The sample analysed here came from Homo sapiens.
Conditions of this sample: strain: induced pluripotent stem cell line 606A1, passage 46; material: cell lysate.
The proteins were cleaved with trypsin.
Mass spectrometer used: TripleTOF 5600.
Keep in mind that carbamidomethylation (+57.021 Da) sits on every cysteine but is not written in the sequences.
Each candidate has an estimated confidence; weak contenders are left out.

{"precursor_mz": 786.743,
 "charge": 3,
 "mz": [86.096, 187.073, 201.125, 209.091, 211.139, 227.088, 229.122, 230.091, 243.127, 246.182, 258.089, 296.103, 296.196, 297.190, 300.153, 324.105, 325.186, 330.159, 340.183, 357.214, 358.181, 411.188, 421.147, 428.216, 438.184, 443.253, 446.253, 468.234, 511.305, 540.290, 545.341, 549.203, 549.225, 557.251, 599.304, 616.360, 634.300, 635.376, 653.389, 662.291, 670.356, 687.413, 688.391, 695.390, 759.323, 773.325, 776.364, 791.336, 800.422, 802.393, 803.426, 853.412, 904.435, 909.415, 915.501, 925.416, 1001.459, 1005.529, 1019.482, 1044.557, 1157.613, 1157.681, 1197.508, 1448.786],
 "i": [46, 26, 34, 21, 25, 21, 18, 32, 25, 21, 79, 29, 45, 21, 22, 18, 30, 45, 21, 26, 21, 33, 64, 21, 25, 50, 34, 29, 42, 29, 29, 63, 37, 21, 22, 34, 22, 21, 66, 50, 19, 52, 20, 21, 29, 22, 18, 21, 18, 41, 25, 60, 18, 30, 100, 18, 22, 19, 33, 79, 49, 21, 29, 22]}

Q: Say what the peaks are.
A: 246.182 (y(2) +VK) | 446.253 (y(4) +AE) | 616.360 (y(6) +AV) | 687.413 (y(7) +A) | 915.501 (y(9) +LD) | 1044.557 (y(10) +E) | 1448.786 (y(13) +YQL) | 853.412 (y(15)++ +PC) | 201.125 (b(2) +LS) | 443.253 (b(4) +LE) | 653.389 (b(6) +PL) | 357.214 (y(3)-H2O) | 296.196 (b(3)-H2O) | 635.376 (b(6)-H2O) | 86.096 (Imm-L/I)

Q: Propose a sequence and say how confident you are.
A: LSLEPLPCYQLELDAAVAEVK
How sure: very high, 99%
Lower-ranked matches: none

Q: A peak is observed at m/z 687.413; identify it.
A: Peak m/z 687.413 -> y(7): the last 7 residues (AAVAEVK), charge 1+.

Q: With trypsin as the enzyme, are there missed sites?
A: It has none.

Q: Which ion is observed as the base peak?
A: The annotation at m/z 915.501 is y(9), which stands for the last 9 residues (LDAAVAEVK), charge 1+.

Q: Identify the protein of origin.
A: NudC domain-containing protein 1 (NUDCD1, Q96RS6), residues 25 to 45.